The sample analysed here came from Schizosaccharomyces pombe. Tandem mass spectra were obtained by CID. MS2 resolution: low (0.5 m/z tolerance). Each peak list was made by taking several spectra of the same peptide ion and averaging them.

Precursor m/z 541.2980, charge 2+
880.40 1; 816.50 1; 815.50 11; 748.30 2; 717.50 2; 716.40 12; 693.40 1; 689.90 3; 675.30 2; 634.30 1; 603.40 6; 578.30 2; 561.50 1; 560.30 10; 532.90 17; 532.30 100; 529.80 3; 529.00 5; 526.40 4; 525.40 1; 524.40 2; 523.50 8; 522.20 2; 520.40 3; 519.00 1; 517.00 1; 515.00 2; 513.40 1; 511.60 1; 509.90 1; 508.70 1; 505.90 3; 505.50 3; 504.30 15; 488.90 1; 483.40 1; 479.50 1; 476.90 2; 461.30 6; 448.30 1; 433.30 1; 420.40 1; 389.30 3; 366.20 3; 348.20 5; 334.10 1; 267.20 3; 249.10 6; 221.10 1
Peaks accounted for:
* 249.10 = b2-H2O+
* 267.20 = b2+
* 348.20 = b3-H2O+
* 366.20 = b3+
* 389.30 = y3+
* 461.30 = b4-H2O+
* 476.90 = y8++
* 504.30 = y4+
* 532.30 = precursor-H2O++
* 560.30 = b5-H2O+
* 603.40 = y5+
* 675.30 = b6-H2O+
* 716.40 = y6+
* 717.50 = y6+ 13C
* 815.50 = y7+
* 816.50 = y7+ 13C
Suggested sequence: EHVLVDLEK (prob. 99%)
Share of listed intensity explained: 70%
Bond coverage: 6 of 8
Order taken from the database: L7-K9